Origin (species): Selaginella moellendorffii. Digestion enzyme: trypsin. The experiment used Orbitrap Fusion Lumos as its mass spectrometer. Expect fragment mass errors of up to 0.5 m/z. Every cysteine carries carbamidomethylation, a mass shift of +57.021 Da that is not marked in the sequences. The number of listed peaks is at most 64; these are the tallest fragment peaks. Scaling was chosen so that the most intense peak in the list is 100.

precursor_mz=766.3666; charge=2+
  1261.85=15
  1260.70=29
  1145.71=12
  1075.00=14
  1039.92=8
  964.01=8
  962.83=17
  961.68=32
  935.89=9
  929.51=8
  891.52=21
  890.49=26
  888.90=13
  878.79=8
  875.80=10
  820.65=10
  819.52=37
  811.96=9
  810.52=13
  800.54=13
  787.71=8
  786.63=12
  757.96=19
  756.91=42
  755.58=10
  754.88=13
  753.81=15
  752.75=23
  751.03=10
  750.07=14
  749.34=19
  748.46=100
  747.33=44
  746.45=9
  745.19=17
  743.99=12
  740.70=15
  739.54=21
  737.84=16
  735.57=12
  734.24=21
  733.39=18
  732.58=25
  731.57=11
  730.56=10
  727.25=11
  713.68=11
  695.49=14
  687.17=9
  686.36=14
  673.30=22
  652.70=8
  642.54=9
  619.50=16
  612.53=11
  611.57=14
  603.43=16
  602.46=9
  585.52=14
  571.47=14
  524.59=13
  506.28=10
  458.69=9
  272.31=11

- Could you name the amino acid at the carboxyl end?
  R, arginine.

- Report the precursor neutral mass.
  1530.719 Da, where the mass equals 2 times (m/z − 1.00728).

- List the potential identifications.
  * GDSVVLAASEESDPR - 99%

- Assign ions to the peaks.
  272.31 y2; 603.43 y5; 732.58 y6; 819.52 y7; 890.49 y8; 961.68 y9; 571.47 b6; 642.54 b7; 713.68 b8; 800.54 b9; 929.51 b10; 1145.71 b12; 1260.70 b13; 695.49 b8-H2O; 756.91 precursor-H2O^2+; 820.65 y7 M+1; 962.83 y9 M+1; 1261.85 b13 M+1

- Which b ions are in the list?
  b6, b7, b8, b9, b10, b12 and b13.

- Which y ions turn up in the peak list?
  y2, y5, y6, y7, y8 and y9.

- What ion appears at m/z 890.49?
  Peak at m/z 890.49, assigned y8: the last 8 residues (ASEESDPR), charge 1+.

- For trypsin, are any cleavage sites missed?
  It has none.